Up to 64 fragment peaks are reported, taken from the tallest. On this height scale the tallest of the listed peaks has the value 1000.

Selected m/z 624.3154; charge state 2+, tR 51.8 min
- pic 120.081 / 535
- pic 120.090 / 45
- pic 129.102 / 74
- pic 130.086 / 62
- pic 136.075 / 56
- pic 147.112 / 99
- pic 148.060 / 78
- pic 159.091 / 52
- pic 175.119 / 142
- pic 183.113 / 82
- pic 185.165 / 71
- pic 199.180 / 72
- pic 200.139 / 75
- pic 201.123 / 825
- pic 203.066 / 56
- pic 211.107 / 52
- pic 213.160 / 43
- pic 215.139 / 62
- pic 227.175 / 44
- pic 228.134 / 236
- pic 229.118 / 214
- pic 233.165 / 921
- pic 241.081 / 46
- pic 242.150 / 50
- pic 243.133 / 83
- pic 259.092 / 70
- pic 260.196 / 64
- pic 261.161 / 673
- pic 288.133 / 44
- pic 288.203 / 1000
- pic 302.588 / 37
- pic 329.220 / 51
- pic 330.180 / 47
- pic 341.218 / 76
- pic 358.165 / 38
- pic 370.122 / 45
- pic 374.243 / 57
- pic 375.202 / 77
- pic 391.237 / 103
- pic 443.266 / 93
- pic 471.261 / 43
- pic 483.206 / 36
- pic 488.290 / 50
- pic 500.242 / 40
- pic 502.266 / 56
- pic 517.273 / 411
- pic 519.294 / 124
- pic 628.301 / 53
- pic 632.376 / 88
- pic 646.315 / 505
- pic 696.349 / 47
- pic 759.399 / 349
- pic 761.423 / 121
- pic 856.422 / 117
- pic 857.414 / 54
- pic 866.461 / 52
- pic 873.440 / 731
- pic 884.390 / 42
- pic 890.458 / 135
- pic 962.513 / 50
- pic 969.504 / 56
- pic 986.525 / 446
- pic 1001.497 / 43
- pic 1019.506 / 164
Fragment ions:
- 147.112: y(1)
- 260.196: y(2)
- 391.237: y(3)
- 519.294: y(4)
- 632.376: y(5)
- 761.423: y(6)
- 890.458: y(7)
- 1019.506: y(8)
- 229.118: b(2)
- 129.102: y(1)-18
- 130.086: y(1)-17
- 502.266: y(4)-17
- 873.440: y(7)-17
- 1001.497: y(8)-18
- 211.107: b(2)-18
- 201.123: a(2)
Proposed peptide: DLEEEIQMLK
Confidence: very high
Elemental formula: C53H90N12O20S
Explained intensity: 29%
Bonds covered: 8 of 9
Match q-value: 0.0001
Protein: ELKS/Rab6-interacting/CAST family member 1 (ERC1, Q8IUD2)
Residues: 400-409
Taxon: Homo sapiens
Neutral mass: 1246.616 Da

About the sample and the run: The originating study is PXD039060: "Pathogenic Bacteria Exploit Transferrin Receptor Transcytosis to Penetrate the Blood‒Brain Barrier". The sample under study is from Homo sapiens. The study asks how meningitis-causing bacteria (NMEC, GBS and SPN) cross the blood-brain barrier, testing whether bacteria-containing vesicles fuse with transferrin receptor vesicles to allow transcytosis in human brain microvascular endothelial cells. Bacteria-containing vesicles were isolated magnetically from infected cells for proteomic analysis. Recorded for this sample: strain: HBMEC (human brain microvascular endothelial cells). Digestion was done with trypsin. Setup: Q Exactive HF, HCD.